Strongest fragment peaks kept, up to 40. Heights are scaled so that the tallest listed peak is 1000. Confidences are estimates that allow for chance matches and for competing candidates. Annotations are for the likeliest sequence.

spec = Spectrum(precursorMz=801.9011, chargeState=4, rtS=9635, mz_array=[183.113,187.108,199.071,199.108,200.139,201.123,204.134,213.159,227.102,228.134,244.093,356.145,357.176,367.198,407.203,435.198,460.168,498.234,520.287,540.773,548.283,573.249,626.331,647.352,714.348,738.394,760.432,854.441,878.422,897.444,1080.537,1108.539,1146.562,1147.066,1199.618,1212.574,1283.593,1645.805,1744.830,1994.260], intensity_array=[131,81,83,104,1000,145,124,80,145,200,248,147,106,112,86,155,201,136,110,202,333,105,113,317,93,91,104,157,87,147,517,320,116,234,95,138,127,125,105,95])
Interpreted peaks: y(2) = 204.134 | y(3) = 367.198 | y(4) = 498.234 | y(5) = 626.331 | y(7) = 854.441 | y(9) = 1080.537 | y(9) 2+ = 540.773 | y(15) = 1744.830 | y(20) 2+ = 1146.562 | b(2) = 228.134 | y(2)-NH3 = 187.108 | a(2) = 200.139 | internal SL-H2O = 183.113 | internal PE-CO = 199.108 | internal SL = 201.123 | internal LV = 213.159 | internal PE = 227.102 | internal DQ = 244.093 | internal PEE = 356.145 | internal DQI = 357.176 | internal PAEH = 435.198 | internal DTDQ = 460.168 | internal PAEHL = 548.283 | internal PAEHLV = 647.352 | internal PEEVKM = 714.348 | y(20) 2+ M+1 = 1147.066
Putative peptide: NIDTDQIIPAEHLVYSLSDPEEVKMYGK, strong
Mods: none
Mass error: +1.8 ppm
From protein: 3-isopropylmalate dehydratase (CT0613, Q8KER9)
Residues: 15-42
Organism: Chlorobaculum tepidum
Order not shown by the fragments: N1-I2, D3-I8, P9-L13, V14-D19, P20-E21, E22-V23, G27-K28

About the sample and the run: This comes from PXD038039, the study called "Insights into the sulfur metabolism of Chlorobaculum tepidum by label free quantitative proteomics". The biological material was derived from Chlorobaculum tepidum TLS. Conditions of this sample: material: whole cell lysate; time: 20 hours post incubation. Proteolysis was carried out with trypsin. For these spectra the fragmentation method was HCD.